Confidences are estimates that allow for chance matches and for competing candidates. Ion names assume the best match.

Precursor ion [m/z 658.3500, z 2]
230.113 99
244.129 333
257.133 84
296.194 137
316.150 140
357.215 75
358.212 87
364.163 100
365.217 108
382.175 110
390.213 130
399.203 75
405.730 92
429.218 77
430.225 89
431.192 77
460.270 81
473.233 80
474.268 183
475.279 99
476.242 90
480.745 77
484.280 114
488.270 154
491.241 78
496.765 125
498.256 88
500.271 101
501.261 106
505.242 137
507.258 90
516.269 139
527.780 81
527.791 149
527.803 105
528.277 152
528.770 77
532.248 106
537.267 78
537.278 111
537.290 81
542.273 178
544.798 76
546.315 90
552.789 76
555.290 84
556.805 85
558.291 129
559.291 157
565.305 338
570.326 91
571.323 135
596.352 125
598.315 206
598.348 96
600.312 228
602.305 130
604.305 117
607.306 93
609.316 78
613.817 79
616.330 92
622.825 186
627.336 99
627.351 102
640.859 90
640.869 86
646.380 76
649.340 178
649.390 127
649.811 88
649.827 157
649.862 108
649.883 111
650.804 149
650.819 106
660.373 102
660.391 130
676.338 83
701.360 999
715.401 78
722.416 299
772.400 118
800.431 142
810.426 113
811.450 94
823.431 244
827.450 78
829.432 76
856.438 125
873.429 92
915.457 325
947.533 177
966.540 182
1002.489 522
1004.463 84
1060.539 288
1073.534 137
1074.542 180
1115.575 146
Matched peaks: 296.194 b3-H2O, 316.150 int(LSD), 390.213 y3, 488.270 a5, 498.256 b5-H2O, 505.242 y4, 516.269 b5, 558.291 y10++, 604.305 y5, 649.340 parent-H2O++, 649.827 parent-NH3++, 701.360 y6, 800.431 y7, 811.450 b8, 915.457 y8, 1002.489 y9, 1115.575 y10
Peptide matches:
#1 VTLSDVPVDGWK 0.99
Chemical formula: C60H94N14O19; Theoretical neutral mass: 1314.6820 Da; Mass error: +2.6 ppm; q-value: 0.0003; Observed mass: 1314.685 Da; Order not shown by the fragments: V1-T2, G10-K12

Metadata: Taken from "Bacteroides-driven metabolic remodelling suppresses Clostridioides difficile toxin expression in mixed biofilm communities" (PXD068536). Source species: Phocaeicola dorei CL02T00C15. The study asks how Bacteroides species change Clostridioides difficile toxin expression in mixed biofilms. Proteomics compares Phocaeicola (Bacteroides) dorei biofilms grown alone with biofilms co-cultured with C. difficile, three biological replicates each. The sample: strain: CL02T00C15; medium: SAB+ broth. Digestion enzyme: trypsin. Recorded on timsTOF Pro.